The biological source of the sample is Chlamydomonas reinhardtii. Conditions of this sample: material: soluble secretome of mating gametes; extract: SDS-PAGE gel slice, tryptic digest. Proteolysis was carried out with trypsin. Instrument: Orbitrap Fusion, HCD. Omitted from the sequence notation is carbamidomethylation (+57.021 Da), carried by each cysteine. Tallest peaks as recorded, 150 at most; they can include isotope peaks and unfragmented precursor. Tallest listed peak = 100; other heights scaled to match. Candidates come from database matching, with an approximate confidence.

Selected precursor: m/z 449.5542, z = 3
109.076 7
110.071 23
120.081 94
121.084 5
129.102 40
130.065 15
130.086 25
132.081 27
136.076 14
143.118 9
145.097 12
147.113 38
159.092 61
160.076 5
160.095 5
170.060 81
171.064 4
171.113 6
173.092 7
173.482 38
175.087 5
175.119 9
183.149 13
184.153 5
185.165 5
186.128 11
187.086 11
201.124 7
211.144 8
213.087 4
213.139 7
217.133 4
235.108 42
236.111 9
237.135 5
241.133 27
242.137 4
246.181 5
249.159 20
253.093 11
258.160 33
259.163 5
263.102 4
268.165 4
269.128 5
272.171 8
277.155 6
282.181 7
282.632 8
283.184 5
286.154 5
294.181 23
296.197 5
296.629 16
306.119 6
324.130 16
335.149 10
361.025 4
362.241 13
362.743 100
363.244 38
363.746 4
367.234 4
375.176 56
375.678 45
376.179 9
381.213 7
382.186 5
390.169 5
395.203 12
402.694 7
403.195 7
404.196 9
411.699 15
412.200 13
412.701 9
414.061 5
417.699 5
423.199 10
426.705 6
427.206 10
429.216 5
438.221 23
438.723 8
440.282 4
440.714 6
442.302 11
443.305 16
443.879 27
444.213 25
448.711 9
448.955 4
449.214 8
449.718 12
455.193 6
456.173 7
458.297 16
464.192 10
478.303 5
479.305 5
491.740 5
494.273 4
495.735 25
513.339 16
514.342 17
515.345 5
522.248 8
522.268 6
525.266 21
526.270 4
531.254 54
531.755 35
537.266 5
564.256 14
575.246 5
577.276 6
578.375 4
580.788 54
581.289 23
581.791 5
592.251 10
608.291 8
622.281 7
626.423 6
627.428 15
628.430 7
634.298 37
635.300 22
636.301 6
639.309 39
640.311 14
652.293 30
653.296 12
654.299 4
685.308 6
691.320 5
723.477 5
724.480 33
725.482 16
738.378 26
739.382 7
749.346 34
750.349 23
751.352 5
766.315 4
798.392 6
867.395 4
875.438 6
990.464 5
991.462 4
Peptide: WVADHVNSGSFK (0.99)
PTMs: none; Calculated monoisotopic mass: 1345.6415 Da; Mass error: -0.5 ppm; Protein: 1-deoxy-D-xylulose-5-phosphate reductoisomerase (CHLRE_12g546050v5, A0A2K3D6J2); Precursor neutral mass: 1345.641 Da
Explained peaks:
- 110.071: imm. H
- 120.081: imm. F
- 121.084: imm. F iso1
- 129.102: y1-H2O
- 130.086: y1-NH3
- 147.113: y1
- 159.092: imm. W
- 160.095: imm. W iso1
- 258.160: a2
- 259.163: a2 iso1
- 277.155: y2-NH3
- 286.154: b2
- 294.181: y2
- 324.130: internal ADH
- 381.213: y3
- 402.694: b7-H2O^2+
- 403.195: b7-H2O^2+ iso1
- 411.699: b7^2+
- 412.200: b7^2+ iso1
- 412.701: b7^2+ iso2
- 423.199: internal VADH
- 429.216: y8-H2O^2+
- 438.221: y8^2+
- 438.723: y8^2+ iso1
- 443.879: p-NH3^3+
- 444.213: p-NH3^3+ iso1
- 495.735: y9^2+
- 522.248: y10-H2O^2+
- 525.266: y5
- 526.270: y5 iso1
- 531.254: y10^2+
- 531.755: y10^2+ iso1
- 580.788: y11^2+
- 581.289: y11^2+ iso1
- 581.791: y11^2+ iso2
- 622.281: y6-NH3
- 639.309: y6
- 640.311: y6 iso1
- 738.378: y7
- 739.382: y7 iso1
- 875.438: y8
- 990.464: y9
- 991.462: y9 iso1